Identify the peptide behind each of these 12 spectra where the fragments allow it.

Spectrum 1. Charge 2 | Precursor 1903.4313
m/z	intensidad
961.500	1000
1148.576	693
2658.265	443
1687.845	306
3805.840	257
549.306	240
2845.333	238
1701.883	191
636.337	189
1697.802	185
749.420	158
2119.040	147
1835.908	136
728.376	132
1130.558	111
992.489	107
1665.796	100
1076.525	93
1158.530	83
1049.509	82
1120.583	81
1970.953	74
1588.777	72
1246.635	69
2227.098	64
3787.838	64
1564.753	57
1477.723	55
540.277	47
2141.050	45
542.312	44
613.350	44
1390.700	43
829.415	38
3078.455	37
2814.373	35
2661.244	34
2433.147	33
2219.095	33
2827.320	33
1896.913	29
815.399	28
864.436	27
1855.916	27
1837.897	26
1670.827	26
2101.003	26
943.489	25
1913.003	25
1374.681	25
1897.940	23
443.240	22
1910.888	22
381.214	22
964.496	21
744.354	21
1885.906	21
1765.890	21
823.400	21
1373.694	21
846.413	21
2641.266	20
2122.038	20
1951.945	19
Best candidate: KQWVADTYGVPQSQVPADAVTSSGSGLDPDISPAYAK - 0.99
Labelled peaks: y3 = 381.214, b3 = 443.240, PQSQV internal = 540.277, b4 = 542.312, y5 = 549.306, b5 = 613.350, y6 = 636.337, b6 = 728.376, y7 = 749.420, b7 = 829.415, y8 = 864.436, y9-H2O = 943.489, y9 = 961.500, a8 = 964.496, b8 = 992.489, b9 = 1049.509, y10 = 1076.525, a10 = 1120.583, b10-H2O = 1130.558, b10 = 1148.576, y12 = 1246.635, b12 = 1373.694, b12 M+1 = 1374.681, y14 = 1390.700, y15 = 1477.723, y16 = 1564.753, b14 = 1588.777, y17 = 1665.796, b15-NH3 = 1670.827, b15 = 1687.845, y19 = 1835.908, b17-H2O = 1837.897, b17 = 1855.916, b18 = 1970.953, y22-H2O = 2101.003, y22 = 2119.040, b20 = 2141.050, y25 = 2433.147, y27-NH3 = 2641.266, y27 = 2658.265, y29 = 2814.373, b28-H2O = 2827.320, b28 = 2845.333, y31 = 3078.455, parent = 3805.840

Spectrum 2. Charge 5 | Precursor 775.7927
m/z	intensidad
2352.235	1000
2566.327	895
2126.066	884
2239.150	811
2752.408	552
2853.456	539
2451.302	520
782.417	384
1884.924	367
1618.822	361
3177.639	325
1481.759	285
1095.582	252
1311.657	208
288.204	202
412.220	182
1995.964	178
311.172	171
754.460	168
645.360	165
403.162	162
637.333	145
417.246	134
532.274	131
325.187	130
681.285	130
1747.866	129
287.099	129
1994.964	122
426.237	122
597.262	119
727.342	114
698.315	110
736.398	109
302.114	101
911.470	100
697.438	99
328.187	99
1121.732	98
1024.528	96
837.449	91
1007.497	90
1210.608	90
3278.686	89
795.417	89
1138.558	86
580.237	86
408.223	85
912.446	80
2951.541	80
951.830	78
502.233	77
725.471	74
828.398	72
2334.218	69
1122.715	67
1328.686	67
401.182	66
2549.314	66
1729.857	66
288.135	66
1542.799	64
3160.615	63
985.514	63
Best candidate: DGNPNVTPQVTWDVLILQHEHGITDALEHIDELR - 0.99
Labelled peaks: b3 = 287.099, TW internal = 288.135, y2 = 288.204, WD internal = 302.114, PNV internal = 311.172, PQV internal = 325.187, DVL internal = 328.187, WDV internal = 401.182, TWD internal = 403.162, PNVT internal = 412.220, y3 = 417.246, VTPQ internal = 426.237, VTWD internal = 502.233, y4 = 532.274, b6-NH3 = 580.237, b6 = 597.262, PNVTPQ internal = 637.333, y5 = 645.360, b7-NH3 = 681.285, b7 = 698.315, PQVTWD internal = 727.342, y6 = 782.417, y24^3 = 951.830, y9 = 1095.582, y10 = 1210.608, y11 = 1311.657, y13 = 1481.759, y14 = 1618.822, b31^2 = 1729.857, y15 = 1747.866, y16 = 1884.924, y17-H2O = 1994.964, y17-NH3 = 1995.964, y18 = 2126.066, y19 = 2239.150, y20-H2O = 2334.218, y20 = 2352.235, y22-NH3 = 2549.314, y22 = 2566.327, y23 = 2752.408, y24 = 2853.456, y27-NH3 = 3160.615, y27 = 3177.639, y28 = 3278.686

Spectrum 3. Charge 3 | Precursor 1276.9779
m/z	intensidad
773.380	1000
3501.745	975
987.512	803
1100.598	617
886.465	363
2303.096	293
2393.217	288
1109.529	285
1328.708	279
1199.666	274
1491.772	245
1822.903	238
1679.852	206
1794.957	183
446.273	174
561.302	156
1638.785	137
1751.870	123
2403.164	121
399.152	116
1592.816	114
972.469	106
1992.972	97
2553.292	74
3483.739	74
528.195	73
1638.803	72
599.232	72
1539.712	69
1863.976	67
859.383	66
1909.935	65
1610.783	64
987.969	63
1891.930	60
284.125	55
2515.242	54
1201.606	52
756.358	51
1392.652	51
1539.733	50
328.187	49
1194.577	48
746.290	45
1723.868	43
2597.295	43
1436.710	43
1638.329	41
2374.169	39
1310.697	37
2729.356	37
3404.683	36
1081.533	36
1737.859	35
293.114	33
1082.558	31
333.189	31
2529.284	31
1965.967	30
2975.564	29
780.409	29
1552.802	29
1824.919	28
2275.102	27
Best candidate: EVVPEGDEAFILHPGEFVLASTYEVITLPDDIASR - 0.99
Labelled peaks: PEG internal = 284.125, YE internal = 293.114, b3 = 328.187, y3 = 333.189, PEGD internal = 399.152, y4 = 446.273, PEGDE internal = 528.195, y5 = 561.302, PEGDEA internal = 599.232, y7-NH3 = 756.358, y7 = 773.380, y8 = 886.465, y9 = 987.512, y10 = 1100.598, y11 = 1199.666, y12-H2O = 1310.697, y12 = 1328.708, b13 = 1436.710, y13 = 1491.772, y14 = 1592.816, y30^2 = 1638.329, y15 = 1679.852, y17 = 1863.976, b18 = 1965.967, y22 = 2393.217, b25 = 2729.356, y31 = 3404.683, y32-H2O = 3483.739, y32 = 3501.745

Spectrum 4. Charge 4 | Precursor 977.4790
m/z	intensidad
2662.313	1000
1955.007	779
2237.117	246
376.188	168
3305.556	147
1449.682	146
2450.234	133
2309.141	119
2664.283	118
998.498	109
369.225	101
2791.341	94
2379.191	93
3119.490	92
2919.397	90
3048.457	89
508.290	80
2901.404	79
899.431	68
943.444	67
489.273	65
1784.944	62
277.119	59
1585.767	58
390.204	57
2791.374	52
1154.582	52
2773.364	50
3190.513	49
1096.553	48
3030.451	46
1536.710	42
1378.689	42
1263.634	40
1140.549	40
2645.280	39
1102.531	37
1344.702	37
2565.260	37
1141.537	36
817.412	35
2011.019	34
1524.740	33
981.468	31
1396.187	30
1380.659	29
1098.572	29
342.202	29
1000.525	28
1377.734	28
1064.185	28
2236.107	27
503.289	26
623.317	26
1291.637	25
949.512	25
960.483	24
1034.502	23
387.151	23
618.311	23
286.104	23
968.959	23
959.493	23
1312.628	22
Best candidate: VFELLDAAEQEPDAAAPERPEHISGHVVFEDVSFR - 0.99
Labelled peaks: FE internal = 277.119, LLD internal = 342.202, b3 = 376.188, EQE internal = 387.151, FEL internal = 390.204, b4 = 489.273, FELL internal = 503.289, y4 = 508.290, y5 = 623.317, y22^3 = 817.412, y7 = 899.431, y8-NH3 = 981.468, y8 = 998.498, y29^3 = 1064.185, y30^3 = 1102.531, y20^2 = 1154.582, y11 = 1291.637, y12 = 1378.689, y25^2 = 1396.187, y27^2 = 1524.740, y17 = 2011.019, y19 = 2237.117, y21 = 2379.191, y22 = 2450.234, y23 = 2565.260, y24-NH3 = 2645.280, y24 = 2662.313, y25-H2O = 2773.364, y25 = 2791.341, y26-H2O = 2901.404, y26 = 2919.397, y27-H2O = 3030.451, y27 = 3048.457, y28 = 3119.490, y29 = 3190.513, y30 = 3305.556

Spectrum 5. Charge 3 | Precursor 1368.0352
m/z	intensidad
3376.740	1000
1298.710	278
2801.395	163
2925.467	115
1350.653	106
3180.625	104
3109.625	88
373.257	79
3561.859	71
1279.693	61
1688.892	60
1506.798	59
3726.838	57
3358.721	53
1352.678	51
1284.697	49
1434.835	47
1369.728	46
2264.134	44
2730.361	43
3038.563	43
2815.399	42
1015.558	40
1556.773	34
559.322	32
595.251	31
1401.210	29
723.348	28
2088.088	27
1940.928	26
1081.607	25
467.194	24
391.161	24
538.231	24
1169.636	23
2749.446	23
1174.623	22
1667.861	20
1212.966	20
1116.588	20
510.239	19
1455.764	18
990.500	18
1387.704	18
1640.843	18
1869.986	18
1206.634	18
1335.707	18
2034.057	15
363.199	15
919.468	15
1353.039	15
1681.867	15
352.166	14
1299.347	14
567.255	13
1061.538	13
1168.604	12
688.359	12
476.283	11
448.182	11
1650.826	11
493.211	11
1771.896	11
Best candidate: not identified

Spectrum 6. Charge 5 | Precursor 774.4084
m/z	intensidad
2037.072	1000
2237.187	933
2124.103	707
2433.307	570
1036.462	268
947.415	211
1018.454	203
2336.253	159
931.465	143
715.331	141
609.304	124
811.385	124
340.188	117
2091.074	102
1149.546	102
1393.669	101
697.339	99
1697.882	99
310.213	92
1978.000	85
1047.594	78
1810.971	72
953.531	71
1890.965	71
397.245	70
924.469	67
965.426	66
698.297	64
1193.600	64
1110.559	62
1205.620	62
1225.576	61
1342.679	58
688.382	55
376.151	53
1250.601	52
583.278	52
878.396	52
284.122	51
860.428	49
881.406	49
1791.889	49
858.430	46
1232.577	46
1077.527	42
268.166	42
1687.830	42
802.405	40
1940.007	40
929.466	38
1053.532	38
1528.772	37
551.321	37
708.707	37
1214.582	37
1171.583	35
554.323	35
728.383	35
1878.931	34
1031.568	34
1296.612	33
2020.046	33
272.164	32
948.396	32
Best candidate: no confident match

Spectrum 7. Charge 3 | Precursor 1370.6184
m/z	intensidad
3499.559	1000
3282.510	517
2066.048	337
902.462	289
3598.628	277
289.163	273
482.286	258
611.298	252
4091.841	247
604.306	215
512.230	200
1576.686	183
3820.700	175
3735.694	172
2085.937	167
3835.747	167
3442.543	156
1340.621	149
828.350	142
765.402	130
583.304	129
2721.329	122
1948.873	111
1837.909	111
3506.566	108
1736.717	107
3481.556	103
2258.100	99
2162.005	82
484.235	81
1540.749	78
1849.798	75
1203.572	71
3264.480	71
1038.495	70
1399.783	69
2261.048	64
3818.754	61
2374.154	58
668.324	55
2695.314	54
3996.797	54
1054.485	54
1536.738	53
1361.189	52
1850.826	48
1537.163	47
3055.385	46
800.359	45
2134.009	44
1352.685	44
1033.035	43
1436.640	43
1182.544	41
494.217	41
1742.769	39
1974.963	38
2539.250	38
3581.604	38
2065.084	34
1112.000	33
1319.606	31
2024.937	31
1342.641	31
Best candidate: IC(+57.02)THVGC(+57.02)PISLYEQQTHHVLC(+57.02)PC(+57.02)HQSTFDLSDGGR - 0.99
Labelled peaks: y3 = 289.163, y9^2 = 484.235, b4-H2O = 494.217, b4 = 512.230, a5 = 583.304, y6 = 604.306, b5 = 611.298, b6 = 668.324, a7 = 800.359, b7 = 828.350, b9 = 1038.495, y10 = 1054.485, y19^2 = 1112.000, y11 = 1182.544, y12 = 1319.606, y24^2 = 1436.640, y14 = 1576.686, y15 = 1736.717, y16 = 1849.798, y16 M+1 = 1850.826, y17 = 1948.873, b17 = 2024.937, y18 = 2085.937, a18 = 2134.009, b18 = 2162.005, b19 = 2261.048, b20 = 2374.154, y26-NH3 = 3055.385, y28-H2O = 3264.480, y28 = 3282.510, y29 = 3442.543, y30-H2O = 3481.556, y30 = 3499.559, b29 = 3506.566, y31-NH3 = 3581.604, y31 = 3598.628, y32 = 3735.694, y33-H2O = 3818.754, y34 = 3996.797

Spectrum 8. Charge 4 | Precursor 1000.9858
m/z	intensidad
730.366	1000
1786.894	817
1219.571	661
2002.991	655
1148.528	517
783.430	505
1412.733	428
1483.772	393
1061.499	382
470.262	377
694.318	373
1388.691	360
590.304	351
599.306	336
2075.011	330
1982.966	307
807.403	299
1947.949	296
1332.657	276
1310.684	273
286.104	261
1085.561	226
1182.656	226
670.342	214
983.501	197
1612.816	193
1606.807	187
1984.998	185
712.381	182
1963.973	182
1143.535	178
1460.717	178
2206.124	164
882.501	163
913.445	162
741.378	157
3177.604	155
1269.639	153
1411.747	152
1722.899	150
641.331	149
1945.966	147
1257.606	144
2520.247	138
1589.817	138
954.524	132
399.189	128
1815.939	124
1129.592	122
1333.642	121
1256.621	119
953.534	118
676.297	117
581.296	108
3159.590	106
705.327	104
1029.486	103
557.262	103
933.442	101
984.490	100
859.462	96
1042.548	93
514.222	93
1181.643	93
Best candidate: no confident match

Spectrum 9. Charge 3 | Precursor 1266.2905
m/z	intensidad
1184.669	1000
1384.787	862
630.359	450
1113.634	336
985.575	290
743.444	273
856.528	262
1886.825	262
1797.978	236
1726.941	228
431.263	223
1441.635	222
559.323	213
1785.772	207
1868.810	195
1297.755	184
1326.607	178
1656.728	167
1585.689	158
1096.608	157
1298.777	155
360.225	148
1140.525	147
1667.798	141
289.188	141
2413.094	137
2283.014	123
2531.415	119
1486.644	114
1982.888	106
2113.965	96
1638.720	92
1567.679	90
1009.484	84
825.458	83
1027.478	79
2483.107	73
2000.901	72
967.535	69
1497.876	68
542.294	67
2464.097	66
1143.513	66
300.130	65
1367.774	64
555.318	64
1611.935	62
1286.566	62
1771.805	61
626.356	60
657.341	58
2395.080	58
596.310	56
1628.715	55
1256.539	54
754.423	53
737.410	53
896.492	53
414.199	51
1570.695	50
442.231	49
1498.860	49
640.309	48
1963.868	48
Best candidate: GQNPLFQSHMWDGSAETLADNLSIAQELLAQAAAAK - 0.99
Labelled peaks: y3 = 289.188, b3 = 300.130, y4 = 360.225, LADN internal = 414.199, y5 = 431.263, IAQE internal = 442.231, y6-NH3 = 542.294, y6 = 559.323, y7 = 630.359, b6-NH3 = 640.309, b6 = 657.341, y8 = 743.444, y9 = 856.528, y10 = 985.575, b9 = 1009.484, y11-NH3 = 1096.608, y11 = 1113.634, b10 = 1140.525, y12 = 1184.669, y13 = 1297.755, y13 M+1 = 1298.777, b11 = 1326.607, y14 = 1384.787, b12 = 1441.635, y15 = 1497.876, y15 M+1 = 1498.860, b14-H2O = 1567.679, b14 = 1585.689, a15 = 1628.715, b15-H2O = 1638.720, b15 = 1656.728, y17 = 1726.941, b16 = 1785.772, y18 = 1797.978, b17-H2O = 1868.810, b17 = 1886.825, b18-NH3 = 1982.888, b22-H2O = 2395.080, b22 = 2413.094, b23-NH3 = 2483.107

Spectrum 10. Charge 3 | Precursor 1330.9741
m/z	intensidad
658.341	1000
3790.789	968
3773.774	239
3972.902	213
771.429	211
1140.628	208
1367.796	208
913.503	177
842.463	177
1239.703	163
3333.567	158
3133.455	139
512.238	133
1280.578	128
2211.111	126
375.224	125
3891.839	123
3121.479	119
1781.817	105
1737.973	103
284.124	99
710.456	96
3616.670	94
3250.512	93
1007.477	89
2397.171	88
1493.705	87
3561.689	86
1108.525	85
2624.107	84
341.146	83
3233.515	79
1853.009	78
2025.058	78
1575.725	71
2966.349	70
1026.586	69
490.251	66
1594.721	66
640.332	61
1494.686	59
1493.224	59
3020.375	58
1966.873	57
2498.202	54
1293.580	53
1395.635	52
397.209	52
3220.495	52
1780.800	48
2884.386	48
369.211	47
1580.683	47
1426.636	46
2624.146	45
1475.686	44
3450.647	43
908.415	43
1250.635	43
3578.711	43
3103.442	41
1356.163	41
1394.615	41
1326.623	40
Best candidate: VTPDQSIEHTGDNVTGEGEGDDEQIKVNLAALPADIDK - 0.99
Labelled peaks: PAD internal = 284.124, PDQ internal = 341.146, y3 = 375.224, LPAD internal = 397.209, y4 = 490.251, PADID internal = 512.238, y6-H2O = 640.332, y6 = 658.341, y7 = 771.429, y8 = 842.463, y9 = 913.503, b9 = 1007.477, y10 = 1026.586, b10 = 1108.525, y11 = 1140.628, y12 = 1239.703, b12 = 1280.578, y26^2 = 1356.163, y13 = 1367.796, b13 = 1394.615, b13 M+1 = 1395.635, b14-H2O = 1475.686, b14 = 1493.705, b14 M+1 = 1494.686, b15 = 1594.721, y16 = 1737.973, b17 = 1780.800, y17 = 1853.009, b19 = 1966.873, y19 = 2025.058, y21 = 2211.111, y23 = 2397.171, y24 = 2498.202, b25 = 2624.107, y30-H2O = 3103.442, y30 = 3121.479, b31 = 3220.495, y31-NH3 = 3233.515, y31 = 3250.512, b32 = 3333.567, y33 = 3450.647, y34-NH3 = 3561.689, y34 = 3578.711, b35 = 3616.670, y36-NH3 = 3773.774, y36 = 3790.789, y37 = 3891.839

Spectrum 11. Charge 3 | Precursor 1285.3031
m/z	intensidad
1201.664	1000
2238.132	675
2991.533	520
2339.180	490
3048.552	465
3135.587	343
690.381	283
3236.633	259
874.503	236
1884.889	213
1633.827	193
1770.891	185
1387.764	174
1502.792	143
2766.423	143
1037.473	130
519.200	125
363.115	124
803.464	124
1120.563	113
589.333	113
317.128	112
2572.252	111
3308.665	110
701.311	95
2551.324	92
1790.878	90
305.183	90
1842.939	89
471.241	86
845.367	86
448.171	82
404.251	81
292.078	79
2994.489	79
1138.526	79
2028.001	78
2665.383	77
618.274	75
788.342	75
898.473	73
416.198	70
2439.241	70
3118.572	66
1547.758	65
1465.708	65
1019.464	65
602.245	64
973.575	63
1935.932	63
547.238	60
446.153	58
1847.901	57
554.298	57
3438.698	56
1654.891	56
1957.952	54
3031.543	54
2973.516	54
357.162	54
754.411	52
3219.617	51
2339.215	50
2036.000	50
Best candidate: VGVC(+57.02)MATSGPGATNLVTPIADAHMDSVPMVAITGQVASK - 0.99
Labelled peaks: C(+57.02)M internal = 292.078, y3 = 305.183, GVC(+57.02) internal = 317.128, C(+57.02)MA internal = 363.115, y4 = 404.251, b4 = 416.198, GVC(+57.02)M internal = 448.171, b5 = 547.238, PGATNL internal = 554.298, y6 = 589.333, b6 = 618.274, y7 = 690.381, b7-H2O = 701.311, b8-H2O = 788.342, y8 = 803.464, b9-H2O = 845.367, y9 = 874.503, y10 = 973.575, y12 = 1201.664, y14 = 1387.764, y15 = 1502.792, y16 = 1633.827, y17 = 1770.891, y36-H2O^2 = 1790.878, y20 = 2028.001, y22 = 2238.132, y23 = 2339.180, y25 = 2551.324, y26 = 2665.383, y27 = 2766.423, y30-H2O = 2973.516, y30 = 2991.533, y31-NH3 = 3031.543, y31 = 3048.552, y32-NH3 = 3118.572, y32 = 3135.587, y33-NH3 = 3219.617, y33 = 3236.633, y35 = 3438.698

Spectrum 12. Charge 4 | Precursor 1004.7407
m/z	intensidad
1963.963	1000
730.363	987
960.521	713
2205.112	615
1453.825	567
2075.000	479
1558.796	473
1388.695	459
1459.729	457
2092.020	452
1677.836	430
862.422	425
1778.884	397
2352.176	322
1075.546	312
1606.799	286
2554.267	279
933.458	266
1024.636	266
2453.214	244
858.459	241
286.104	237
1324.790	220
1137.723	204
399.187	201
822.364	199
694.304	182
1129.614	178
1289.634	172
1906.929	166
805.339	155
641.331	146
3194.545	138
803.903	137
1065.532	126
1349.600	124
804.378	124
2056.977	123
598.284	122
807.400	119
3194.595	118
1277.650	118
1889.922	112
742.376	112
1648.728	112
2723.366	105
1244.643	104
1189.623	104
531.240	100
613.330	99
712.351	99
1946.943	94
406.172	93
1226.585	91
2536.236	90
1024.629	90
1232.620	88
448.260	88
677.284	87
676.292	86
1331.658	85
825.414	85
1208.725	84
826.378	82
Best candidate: DTSINYQPTGSGAGITTFLQGQTAFAGSDSALKPEEVEK - 0.99
Labelled peaks: b3-H2O = 286.104, b4-H2O = 399.187, NYQ internal = 406.172, b5 = 531.240, b6-H2O = 676.292, b6-NH3 = 677.284, b6 = 694.304, y6-H2O = 712.351, y6 = 730.363, y15^2 = 803.903, b7-NH3 = 805.339, b7 = 822.364, y7 = 858.459, y32^3 = 1065.532, y10 = 1129.614, y11 = 1244.643, y24^2 = 1277.650, y12 = 1331.658, b14 = 1349.600, y13 = 1388.695, y14 = 1459.729, y15 = 1606.799, y16 = 1677.836, y17 = 1778.884, y18-NH3 = 1889.922, y18 = 1906.929, y19-NH3 = 1946.943, y19 = 1963.963, y20-NH3 = 2075.000, y20 = 2092.020, y21 = 2205.112, y22 = 2352.176, y23 = 2453.214, y24 = 2554.267, y32 = 3194.595

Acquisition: Organism(s): Streptomyces rimosus subsp. rimosus. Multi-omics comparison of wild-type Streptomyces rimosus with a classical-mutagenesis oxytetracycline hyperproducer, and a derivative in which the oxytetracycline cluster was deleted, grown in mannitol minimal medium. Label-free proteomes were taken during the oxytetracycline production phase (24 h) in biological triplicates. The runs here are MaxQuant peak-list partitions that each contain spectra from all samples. The proteins had been digested by trypsin. The mass spectrometer was Q Exactive HF. The peak lists were processed by MaxQuant, which moves fragments of known charge to their 1+ m/z.